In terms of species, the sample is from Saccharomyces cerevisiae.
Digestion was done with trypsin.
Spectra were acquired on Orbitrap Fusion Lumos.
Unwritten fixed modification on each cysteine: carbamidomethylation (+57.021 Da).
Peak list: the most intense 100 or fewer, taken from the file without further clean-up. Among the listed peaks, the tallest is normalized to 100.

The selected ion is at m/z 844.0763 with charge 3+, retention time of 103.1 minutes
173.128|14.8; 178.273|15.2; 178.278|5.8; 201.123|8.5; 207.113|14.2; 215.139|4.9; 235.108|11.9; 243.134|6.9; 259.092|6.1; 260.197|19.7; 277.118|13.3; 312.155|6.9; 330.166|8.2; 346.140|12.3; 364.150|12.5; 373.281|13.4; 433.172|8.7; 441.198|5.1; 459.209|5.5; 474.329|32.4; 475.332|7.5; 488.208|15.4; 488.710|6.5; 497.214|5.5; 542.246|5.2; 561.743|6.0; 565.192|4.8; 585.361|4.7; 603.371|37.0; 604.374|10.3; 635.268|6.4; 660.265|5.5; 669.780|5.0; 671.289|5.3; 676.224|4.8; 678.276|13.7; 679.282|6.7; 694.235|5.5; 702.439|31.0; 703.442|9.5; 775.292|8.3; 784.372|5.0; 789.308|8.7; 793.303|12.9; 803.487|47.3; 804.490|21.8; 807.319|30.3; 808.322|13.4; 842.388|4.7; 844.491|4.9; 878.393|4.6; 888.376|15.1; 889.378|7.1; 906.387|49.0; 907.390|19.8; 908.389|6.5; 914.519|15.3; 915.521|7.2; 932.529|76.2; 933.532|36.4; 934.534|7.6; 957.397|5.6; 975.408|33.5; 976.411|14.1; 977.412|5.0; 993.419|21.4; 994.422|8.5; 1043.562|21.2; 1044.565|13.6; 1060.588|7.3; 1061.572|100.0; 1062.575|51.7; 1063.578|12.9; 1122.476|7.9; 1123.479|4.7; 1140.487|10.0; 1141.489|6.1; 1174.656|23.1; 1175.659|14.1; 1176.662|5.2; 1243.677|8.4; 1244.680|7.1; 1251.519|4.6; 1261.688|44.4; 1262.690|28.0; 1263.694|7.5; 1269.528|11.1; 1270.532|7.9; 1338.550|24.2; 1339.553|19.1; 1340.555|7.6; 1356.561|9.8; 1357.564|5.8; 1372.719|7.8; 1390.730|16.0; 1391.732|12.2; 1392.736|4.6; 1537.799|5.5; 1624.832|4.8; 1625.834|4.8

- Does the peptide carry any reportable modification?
  Yes, the following: oxidation on M3 and deamidation on Q15.

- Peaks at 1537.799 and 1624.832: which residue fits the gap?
  The spacing of 87.033 matches serine (S), whose residue mass is 87.032.

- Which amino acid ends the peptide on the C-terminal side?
  K, lysine.

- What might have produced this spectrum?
  ISM(+15.99)GSGEEVSFESLQ(+0.98)ETVETLLK, almost certain

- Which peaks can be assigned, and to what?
    1061.572 y9
  932.529 y8
  1062.575 y9 iso1
  906.387 b9
  803.487 y7
  1261.688 y11
  603.371 y5
  933.532 y8 iso1
  975.408 b10-18
  474.329 y4
  702.439 y6
  807.319 b8
  1262.690 y11 iso1
  1338.550 b13-18
  1174.656 y10
  804.490 y7 iso1
  993.419 b10
  1043.562 y9-18
  907.390 b9 iso1
  260.197 y2
  1339.553 b13-18 iso1
  1390.730 y12
  914.519 y8-18
  888.376 b9-18
  173.128 a2
  207.113 int. SF-28
  1175.659 y10 iso1
  976.411 b10-18 iso1
  678.276 b7
  1044.565 y9-18 iso1
  808.322 b8 iso1
  373.281 y3
  277.118 int. FE
  1063.578 y9 iso2
  364.150 int. SFE
  346.140 int. SFE-18
  1391.732 y12 iso1
  235.108 int. SF
  1269.528 b12
  604.374 y5 iso1
  1140.487 b11
  1356.561 b13
  703.442 y6 iso1
  789.308 b8-18
  994.422 b10 iso1
  201.123 b2
  1243.677 y11-18
  330.166 int. ESL
  1122.476 b11-18
  1270.532 b12 iso1
  1372.719 y12-18
  934.534 y8 iso2
  1340.555 b13-18 iso2
  1263.694 y11 iso2
  475.332 y4 iso1
  915.521 y8-18 iso1
  889.378 b9-18 iso1
  1244.680 y11-18 iso1
  243.134 int. LQ(+0.98)
  312.155 int. ESL-18
  679.282 b7 iso1
  908.389 b9 iso2
  1141.489 b11 iso1
  259.092 int. EE
  1357.564 b13 iso1
  660.265 b7-18
  459.209 int. ESLQ(+0.98)
  1537.799 y13
  1176.662 y10 iso2
  977.412 b10-18 iso2
  215.139 int. TL
  1625.834 y14 iso1
  1624.832 y14
  585.361 y5-18
  1123.479 b11-18 iso1
  842.388 b9-64
  1251.519 b12-18
  1392.736 y12 iso2
  878.393 a9

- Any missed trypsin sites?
  It has none.

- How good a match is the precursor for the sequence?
  Since the calculated m/z is 844.0754, the error works out to +1.1 ppm.